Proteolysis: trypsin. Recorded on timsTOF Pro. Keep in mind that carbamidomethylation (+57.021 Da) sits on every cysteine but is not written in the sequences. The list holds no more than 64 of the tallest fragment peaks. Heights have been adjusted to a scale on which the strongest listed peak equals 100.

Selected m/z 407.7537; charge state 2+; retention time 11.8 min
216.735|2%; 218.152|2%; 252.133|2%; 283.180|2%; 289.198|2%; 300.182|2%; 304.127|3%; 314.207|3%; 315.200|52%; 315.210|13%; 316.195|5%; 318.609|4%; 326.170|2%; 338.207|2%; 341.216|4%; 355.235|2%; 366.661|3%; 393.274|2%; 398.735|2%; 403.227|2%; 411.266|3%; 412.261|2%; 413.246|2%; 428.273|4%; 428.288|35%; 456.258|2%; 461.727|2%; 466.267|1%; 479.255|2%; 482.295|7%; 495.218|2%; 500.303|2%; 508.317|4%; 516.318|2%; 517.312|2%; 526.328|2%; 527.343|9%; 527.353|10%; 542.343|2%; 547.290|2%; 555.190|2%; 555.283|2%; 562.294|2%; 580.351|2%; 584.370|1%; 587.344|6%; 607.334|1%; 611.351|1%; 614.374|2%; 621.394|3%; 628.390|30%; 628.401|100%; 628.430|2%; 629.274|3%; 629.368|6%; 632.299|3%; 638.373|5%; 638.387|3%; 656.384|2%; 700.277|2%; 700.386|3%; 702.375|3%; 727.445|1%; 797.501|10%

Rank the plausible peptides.
SVTVIPAK
Reliability: very strong

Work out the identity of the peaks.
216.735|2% ?; 218.152|2% y2; 252.133|2% ?; 283.180|2% ?; 289.198|2% ?; 300.182|2% ?; 304.127|3% ?; 314.207|3% int(TVI); 315.200|52% y3; 315.210|13% ?; 316.195|5% ?; 318.609|4% ?; 326.170|2% ?; 338.207|2% ?; 341.216|4% ?; 355.235|2% y7-18^2; 366.661|3% ?; 393.274|2% ?; 398.735|2% ?; 403.227|2% ?; 411.266|3% y4-17; 412.261|2% ?; 413.246|2% ?; 428.273|4% ?; 428.288|35% y4; 456.258|2% ?; 461.727|2% ?; 466.267|1% ?; 479.255|2% ?; 482.295|7% b5-18; 495.218|2% ?; 500.303|2% b5; 508.317|4% ?; 516.318|2% ?; 517.312|2% ?; 526.328|2% ?; 527.343|9% ?; 527.353|10% y5; 542.343|2% ?; 547.290|2% ?; 555.190|2% ?; 555.283|2% ?; 562.294|2% ?; 580.351|2% ?; 584.370|1% ?; 587.344|6% ?; 607.334|1% ?; 611.351|1% ?; 614.374|2% ?; 621.394|3% ?; 628.390|30% ?; 628.401|100% y6; 628.430|2% ?; 629.274|3% ?; 629.368|6% ?; 632.299|3% ?; 638.373|5% ?; 638.387|3% ?; 656.384|2% ?; 700.277|2% ?; 700.386|3% ?; 702.375|3% ?; 727.445|1% ?; 797.501|10% ?

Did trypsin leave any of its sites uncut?
The peptide contains none.

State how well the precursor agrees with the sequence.
m/z (calc) = 407.7553; error = -3.9 ppm.